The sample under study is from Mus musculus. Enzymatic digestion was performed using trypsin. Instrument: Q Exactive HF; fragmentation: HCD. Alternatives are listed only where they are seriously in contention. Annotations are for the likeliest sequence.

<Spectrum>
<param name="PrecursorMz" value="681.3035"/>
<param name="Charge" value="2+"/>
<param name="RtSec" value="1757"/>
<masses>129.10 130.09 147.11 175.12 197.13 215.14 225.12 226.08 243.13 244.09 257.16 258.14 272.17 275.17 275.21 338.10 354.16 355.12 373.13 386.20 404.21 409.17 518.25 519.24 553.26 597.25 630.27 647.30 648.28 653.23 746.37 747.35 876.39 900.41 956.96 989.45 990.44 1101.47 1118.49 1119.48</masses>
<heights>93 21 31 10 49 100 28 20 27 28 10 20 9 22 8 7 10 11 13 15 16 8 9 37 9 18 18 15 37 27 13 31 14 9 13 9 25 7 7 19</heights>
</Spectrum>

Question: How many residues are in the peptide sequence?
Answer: 11 amino acid residues.

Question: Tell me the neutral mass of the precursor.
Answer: The expression (m/z − 1.00728) × 2 evaluates to 1360.592 Da.

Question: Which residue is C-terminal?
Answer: K, that is, lysine.

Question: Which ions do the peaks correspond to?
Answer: y1-H2O 129.10 | y1-NH3 130.09 | y1 147.11 | a2 215.14 | b2-H2O 225.12 | internal EN-H2O 226.08 | b2 243.13 | internal EN 244.09 | y2-H2O 257.16 | y2-NH3 258.14 | y2 275.17 | b3-H2O 354.16 | internal ENE-H2O 355.12 | internal ENE 373.13 | y3-H2O 386.20 | y3 404.21 | y4 519.24 | b5-H2O 597.25 | y5-H2O 630.27 | y5 648.28 | y6 747.35 | y7 876.39 | y8 990.44 | y9-H2O 1101.47 | y9 1119.48

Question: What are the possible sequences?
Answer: ELENEVEN[Deamidated]EQK (0.98)